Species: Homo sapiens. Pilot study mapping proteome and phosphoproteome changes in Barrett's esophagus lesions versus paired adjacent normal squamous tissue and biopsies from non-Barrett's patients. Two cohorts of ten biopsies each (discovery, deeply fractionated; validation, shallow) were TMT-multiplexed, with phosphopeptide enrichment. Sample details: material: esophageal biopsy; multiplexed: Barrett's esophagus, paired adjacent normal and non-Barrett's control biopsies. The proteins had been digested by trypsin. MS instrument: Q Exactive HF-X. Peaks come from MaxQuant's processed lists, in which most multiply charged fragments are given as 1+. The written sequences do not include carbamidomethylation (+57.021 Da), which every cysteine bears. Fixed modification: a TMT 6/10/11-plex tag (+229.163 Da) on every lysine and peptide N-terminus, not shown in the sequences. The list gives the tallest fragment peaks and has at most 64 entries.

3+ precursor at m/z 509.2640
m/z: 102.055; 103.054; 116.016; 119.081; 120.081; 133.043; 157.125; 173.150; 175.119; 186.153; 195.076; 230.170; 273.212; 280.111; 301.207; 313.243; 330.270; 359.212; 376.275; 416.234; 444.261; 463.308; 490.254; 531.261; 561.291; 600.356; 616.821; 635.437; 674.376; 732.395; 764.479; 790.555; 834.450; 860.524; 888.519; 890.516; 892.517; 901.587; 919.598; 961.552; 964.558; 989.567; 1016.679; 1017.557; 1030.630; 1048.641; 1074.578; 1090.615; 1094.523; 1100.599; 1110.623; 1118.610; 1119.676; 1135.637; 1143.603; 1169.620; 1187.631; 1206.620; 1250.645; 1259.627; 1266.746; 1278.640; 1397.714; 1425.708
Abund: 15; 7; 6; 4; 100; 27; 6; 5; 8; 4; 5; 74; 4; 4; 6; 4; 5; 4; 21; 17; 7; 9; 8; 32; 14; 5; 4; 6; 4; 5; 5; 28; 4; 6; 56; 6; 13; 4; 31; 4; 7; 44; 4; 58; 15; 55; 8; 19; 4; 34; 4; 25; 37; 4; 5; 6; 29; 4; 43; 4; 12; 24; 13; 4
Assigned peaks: 376.275 y1 | 463.308 y2 | 359.212 b1 | 490.254 b2 | 561.291 b3 | 674.376 b4 | 102.055 immonium E | 133.043 immonium C(cam) | 230.170 tag ion
Putative peptide: EMAINDCSK
Probability: 90%
Molecular formula: C57[13C]8H110N14[15N]2O21S2
Calculated monoisotopic mass: 1524.7682 Da
Precursor mass error: +1.3 ppm
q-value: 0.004
Protein's organism: Homo sapiens
Stretches of unproven order: N5-C7